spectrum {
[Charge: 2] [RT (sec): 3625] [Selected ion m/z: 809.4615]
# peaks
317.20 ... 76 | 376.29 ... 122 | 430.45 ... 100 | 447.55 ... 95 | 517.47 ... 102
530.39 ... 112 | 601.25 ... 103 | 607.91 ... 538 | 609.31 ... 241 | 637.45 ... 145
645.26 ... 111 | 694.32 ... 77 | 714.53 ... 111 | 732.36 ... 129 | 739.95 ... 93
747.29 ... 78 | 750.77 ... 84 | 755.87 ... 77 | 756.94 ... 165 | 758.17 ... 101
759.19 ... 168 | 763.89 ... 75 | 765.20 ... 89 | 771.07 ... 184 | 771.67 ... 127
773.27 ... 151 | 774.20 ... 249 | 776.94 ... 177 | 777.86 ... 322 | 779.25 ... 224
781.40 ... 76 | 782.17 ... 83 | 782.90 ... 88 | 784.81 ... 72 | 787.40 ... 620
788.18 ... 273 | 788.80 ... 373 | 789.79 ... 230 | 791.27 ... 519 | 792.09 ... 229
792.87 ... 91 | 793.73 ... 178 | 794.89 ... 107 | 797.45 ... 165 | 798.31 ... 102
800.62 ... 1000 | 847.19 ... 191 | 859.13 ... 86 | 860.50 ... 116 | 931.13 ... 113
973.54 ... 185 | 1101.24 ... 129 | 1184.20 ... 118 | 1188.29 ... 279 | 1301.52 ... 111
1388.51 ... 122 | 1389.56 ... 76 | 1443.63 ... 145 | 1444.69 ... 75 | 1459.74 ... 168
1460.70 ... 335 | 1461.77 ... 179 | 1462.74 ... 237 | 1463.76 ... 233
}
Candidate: (tmt)-SLSQNTATQGLLR, probability 99%
PTMs: a TMT 6/10/11-plex tag on the N-terminus
Calculated mass: 1616.9049 Da
Precursor mass error: +2.2 ppm
Share of listed intensity explained: 22%
Cleavages seen: 7 of 12
Species: Homo sapiens
Observed mass: 1616.908 Da
Stretches of unproven order: A7-L12
Ions assigned: b1 = 317.20, b4 = 645.26, b5 = 759.19, parent-H2O++ = 800.62, y8 = 859.13, b6 = 860.50, y9 = 973.54, y10 = 1101.24, y11 = 1188.29, y12 = 1301.52, b12 = 1443.63, b12 M+1 = 1444.69

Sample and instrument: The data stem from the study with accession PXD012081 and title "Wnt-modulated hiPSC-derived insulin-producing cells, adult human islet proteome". Source species: Homo sapiens. The sample: run type: fraction series; material: hiPSC-derived pancreatic endocrine cells and adult pancreatic islets (mixed in TMT pool); extract: basic pH reversed-phase peptide fraction. The peptides result from digestion with trypsin. Peptides were fragmented with CID and the spectra were recorded on Orbitrap Fusion. Fragments were measured at unit resolution, so match them within 0.5 m/z.